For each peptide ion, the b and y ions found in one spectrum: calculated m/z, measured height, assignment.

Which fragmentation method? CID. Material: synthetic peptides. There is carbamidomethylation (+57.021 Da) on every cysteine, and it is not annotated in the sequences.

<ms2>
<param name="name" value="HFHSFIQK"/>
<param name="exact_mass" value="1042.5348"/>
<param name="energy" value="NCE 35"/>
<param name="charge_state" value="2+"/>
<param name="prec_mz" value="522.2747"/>
<mass_to_charge>268.166 275.171 285.135 328.651 380.211 385.193 388.255 422.194 449.222 453.745 509.226 535.324 622.356 656.294 759.415 769.378 897.437 906.483</mass_to_charge>
<int>20 30 430 20 30 40 40 60 100 250 50 30 140 50 1000 140 200 150</int>
<ann>"y4^2+" "y2" "b2" "b5^2+" "y6^2+" "b6^2+" "y3" "b3" "b7^2+" "y7^2+" "b4" "y4" "y5" "b5" "y6" "b6" "b7" "y7"</ann>
</ms2>

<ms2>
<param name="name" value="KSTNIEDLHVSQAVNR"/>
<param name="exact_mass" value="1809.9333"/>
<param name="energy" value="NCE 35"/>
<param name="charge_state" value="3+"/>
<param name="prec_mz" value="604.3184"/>
<mass_to_charge>175.119 216.134 272.658 289.162 388.230 455.746 459.267 512.288 519.764 544.309 569.299 587.326 612.815 634.323 673.352 674.358 676.844 690.865 712.362 747.887 761.897 773.426 788.378 798.410 818.918 841.926 901.463 910.485 1023.569 1038.521 1138.596 1267.639</mass_to_charge>
<int>10 10 10 30 70 220 130 1000 470 30 350 190 30 100 30 950 60 90 100 90 30 720 870 270 20 950 210 110 20 30 20 10</int>
<ann>"y1" "b2" "b5^2+" "y2" "y3" "y8^2+" "y4" "y9^2+" "b9^2+" "b5" "b10^2+" "y5" "b11^2+" "y11^2+" "b6" "y6" "b12^2+" "y12^2+" "b13^2+" "y13^2+" "b14^2+" "y7" "b7" "y14^2+" "b15^2+" "y15^2+" "b8" "y8" "y9" "b9" "y10" "y11"</ann>
</ms2>

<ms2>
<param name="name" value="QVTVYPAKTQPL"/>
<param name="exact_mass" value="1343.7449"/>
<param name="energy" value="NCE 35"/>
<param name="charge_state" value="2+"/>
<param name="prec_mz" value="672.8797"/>
<mass_to_charge>228.134 229.155 329.182 377.727 428.250 444.253 458.261 459.258 494.777 508.792 559.316 586.356 591.314 607.332 608.850 657.393 688.366 754.446 759.404 887.499 917.509 988.546 1016.578 1116.605 1117.625 1213.658</mass_to_charge>
<int>52 344 31 21 177 42 52 73 10 94 271 104 260 740 146 73 21 1000 21 62 583 31 94 823 656 31</int>
<ann>"b2" "y2" "b3" "y7^2+" "b4" "b8^2+" "y4" "y8^2+" "b9^2+" "y9^2+" "y10^2+" "y5" "b5" "b11^2+" "y11^2+" "y6" "b6" "y7" "b7" "b8" "y8" "b9" "y9" "b10" "y10" "b11"</ann>
</ms2>

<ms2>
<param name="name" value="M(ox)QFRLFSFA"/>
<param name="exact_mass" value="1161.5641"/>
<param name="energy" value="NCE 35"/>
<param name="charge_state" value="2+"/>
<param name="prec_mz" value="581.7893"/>
<mass_to_charge>237.123 276.101 324.155 346.681 420.215 423.170 463.731 471.224 537.266 692.355 740.409 839.423 887.477 926.455 1073.524</mass_to_charge>
<int>320 90 260 20 100 110 480 220 960 330 140 1000 220 720 20</int>
<ann>"y2" "b2" "y3" "b5^2+" "b6^2+" "b3" "b7^2+" "y4" "b8^2+" "b5" "y6" "b6" "y7" "b7" "b8"</ann>
</ms2>

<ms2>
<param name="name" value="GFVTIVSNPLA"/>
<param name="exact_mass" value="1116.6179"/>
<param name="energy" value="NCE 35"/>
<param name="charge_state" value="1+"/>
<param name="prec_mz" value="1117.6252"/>
<mass_to_charge>414.235 501.267 518.297 600.335 617.366 704.398 713.419 814.467 818.441 913.535 915.493 1028.578 1060.604</mass_to_charge>
<int>64 43 255 255 511 255 149 170 1000 170 383 660 64</int>
<ann>"y4" "y5" "b5" "y6" "b6" "b7" "y7" "y8" "b8" "y9" "b9" "b10" "y10"</ann>
</ms2>